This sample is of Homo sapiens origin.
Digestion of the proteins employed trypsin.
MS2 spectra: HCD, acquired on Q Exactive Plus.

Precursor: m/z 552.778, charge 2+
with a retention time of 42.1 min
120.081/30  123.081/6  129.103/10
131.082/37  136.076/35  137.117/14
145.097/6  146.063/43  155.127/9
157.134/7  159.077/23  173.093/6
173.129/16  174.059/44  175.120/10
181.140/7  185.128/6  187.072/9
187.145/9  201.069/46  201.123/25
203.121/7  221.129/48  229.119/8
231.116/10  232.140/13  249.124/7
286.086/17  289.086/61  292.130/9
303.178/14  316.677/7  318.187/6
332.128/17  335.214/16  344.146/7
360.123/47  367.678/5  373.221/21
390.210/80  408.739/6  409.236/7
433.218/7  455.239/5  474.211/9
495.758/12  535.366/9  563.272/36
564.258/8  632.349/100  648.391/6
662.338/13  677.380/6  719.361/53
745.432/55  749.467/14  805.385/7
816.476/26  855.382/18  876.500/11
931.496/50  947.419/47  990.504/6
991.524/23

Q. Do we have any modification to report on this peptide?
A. Yes. Reportable: acetylation on the N-terminus and a diglycine remnant of ubiquitin on K5.

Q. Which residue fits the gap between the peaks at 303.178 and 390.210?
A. The residue matching the gap of 87.032 is serine (S), residue mass 87.032.

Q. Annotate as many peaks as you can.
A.
131.082,internal SA-CO
146.063,a1
157.134,internal AL-CO
159.077,internal SA
174.059,b1
175.120,y1
185.128,internal AL
187.072,internal DA
232.140,y2
289.086,b2
303.178,y3
316.677,y5++
332.128,a3
360.123,b3
373.221,y6++
390.210,y4
408.739,y7++
632.349,y5
745.432,y6
816.476,y7
931.496,y8

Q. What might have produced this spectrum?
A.
* [Acetyl]-MDALK[GG]SAGR	confident